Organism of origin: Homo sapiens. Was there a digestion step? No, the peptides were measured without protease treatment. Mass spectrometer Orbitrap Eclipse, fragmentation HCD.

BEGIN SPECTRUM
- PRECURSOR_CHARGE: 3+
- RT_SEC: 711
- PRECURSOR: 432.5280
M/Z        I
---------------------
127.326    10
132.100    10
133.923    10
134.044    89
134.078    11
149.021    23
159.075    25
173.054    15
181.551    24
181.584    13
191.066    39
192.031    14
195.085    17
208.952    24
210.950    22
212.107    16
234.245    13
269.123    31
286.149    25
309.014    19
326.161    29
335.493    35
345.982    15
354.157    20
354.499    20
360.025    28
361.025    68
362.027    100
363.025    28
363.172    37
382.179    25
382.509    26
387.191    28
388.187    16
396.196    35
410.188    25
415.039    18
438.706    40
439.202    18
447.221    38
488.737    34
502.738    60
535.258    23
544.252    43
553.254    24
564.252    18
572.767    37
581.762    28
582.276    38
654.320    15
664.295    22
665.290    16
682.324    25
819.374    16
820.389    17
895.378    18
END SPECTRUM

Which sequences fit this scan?
ERHGTTHGQTGD (99%)

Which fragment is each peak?
134.044 y1; 173.054 y2-H2O; 191.066 y2; 212.107 b3²⁺; 269.123 b2-NH3; 286.149 b2; 410.188 b7²⁺; 438.706 b8²⁺; 502.738 b9²⁺; 544.252 b10-H2O²⁺; 553.254 b10²⁺; 564.252 b5-NH3; 572.767 b11-H2O²⁺; 581.762 b11²⁺; 665.290 b6-NH3; 682.324 b6; 819.374 b7

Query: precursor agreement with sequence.
The calculated value is m/z 432.5290, and the resulting error is -2.2 ppm.

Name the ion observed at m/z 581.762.
That's b11²⁺ at m/z 581.762, in other words the first 11 residues (ERHGTTHGQTG), charge 2+.